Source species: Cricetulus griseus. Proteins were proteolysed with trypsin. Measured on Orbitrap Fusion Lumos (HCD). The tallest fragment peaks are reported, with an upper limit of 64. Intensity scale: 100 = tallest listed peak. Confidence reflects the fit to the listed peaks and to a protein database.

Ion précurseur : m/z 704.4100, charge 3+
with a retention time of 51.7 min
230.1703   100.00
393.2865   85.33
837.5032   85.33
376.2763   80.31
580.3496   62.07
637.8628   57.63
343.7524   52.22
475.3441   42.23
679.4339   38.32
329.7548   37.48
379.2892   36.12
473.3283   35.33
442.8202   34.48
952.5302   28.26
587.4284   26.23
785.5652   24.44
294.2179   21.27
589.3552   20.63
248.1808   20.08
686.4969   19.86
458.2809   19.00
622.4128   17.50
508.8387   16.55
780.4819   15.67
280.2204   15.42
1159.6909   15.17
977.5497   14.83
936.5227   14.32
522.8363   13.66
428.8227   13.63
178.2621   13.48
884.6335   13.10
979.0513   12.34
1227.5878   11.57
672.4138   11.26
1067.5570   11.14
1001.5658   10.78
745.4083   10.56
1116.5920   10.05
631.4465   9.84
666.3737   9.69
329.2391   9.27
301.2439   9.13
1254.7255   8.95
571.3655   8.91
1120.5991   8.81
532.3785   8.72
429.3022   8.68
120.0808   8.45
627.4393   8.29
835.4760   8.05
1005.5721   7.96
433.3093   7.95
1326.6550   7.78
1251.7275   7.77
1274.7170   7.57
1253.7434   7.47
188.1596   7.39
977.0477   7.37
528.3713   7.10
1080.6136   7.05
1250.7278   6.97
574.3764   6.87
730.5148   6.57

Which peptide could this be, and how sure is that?
[+229.1629]-K[+229.1629]VVVC[+57.0215]DN[+0.9840]GTGFVK[+229.1629] - 99%

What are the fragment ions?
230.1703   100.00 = intact tag
393.2865   85.33 = b3²⁺
837.5032   85.33 = y6
376.2763   80.31 = y1
580.3496   62.07 = b6²⁺
637.8628   57.63 = b7²⁺
343.7524   52.22 = b2²⁺
475.3441   42.23 = y2
679.4339   38.32 = y4
329.7548   37.48 = unknown
379.2892   36.12 = unknown
473.3283   35.33 = unknown
442.8202   34.48 = b4²⁺
952.5302   28.26 = y7
587.4284   26.23 = b1
785.5652   24.44 = b3
294.2179   21.27 = b1²⁺
589.3552   20.63 = unknown
248.1808   20.08 = unknown
686.4969   19.86 = b2
458.2809   19.00 = unknown
622.4128   17.50 = y3
508.8387   16.55 = unknown
780.4819   15.67 = y5
280.2204   15.42 = unknown
1159.6909   15.17 = b6
977.5497   14.83 = unknown
936.5227   14.32 = unknown
522.8363   13.66 = b5²⁺
428.8227   13.63 = unknown
178.2621   13.48 = unknown
884.6335   13.10 = b4
979.0513   12.34 = unknown
1227.5878   11.57 = y9
672.4138   11.26 = unknown
1067.5570   11.14 = y8
1001.5658   10.78 = unknown
745.4083   10.56 = b10²⁺
1116.5920   10.05 = unknown
631.4465   9.84 = unknown
666.3737   9.69 = b8²⁺
329.2391   9.27 = unknown
301.2439   9.13 = unknown
1254.7255   8.95 = unknown
571.3655   8.91 = unknown
1120.5991   8.81 = unknown
532.3785   8.72 = unknown
429.3022   8.68 = unknown
120.0808   8.45 = imm. F
627.4393   8.29 = unknown
835.4760   8.05 = unknown
1005.5721   7.96 = unknown
433.3093   7.95 = unknown
1326.6550   7.78 = y10
1251.7275   7.77 = unknown
1274.7170   7.57 = b7
1253.7434   7.47 = unknown
188.1596   7.39 = unknown
977.0477   7.37 = unknown
528.3713   7.10 = unknown
1080.6136   7.05 = unknown
1250.7278   6.97 = unknown
574.3764   6.87 = unknown
730.5148   6.57 = unknown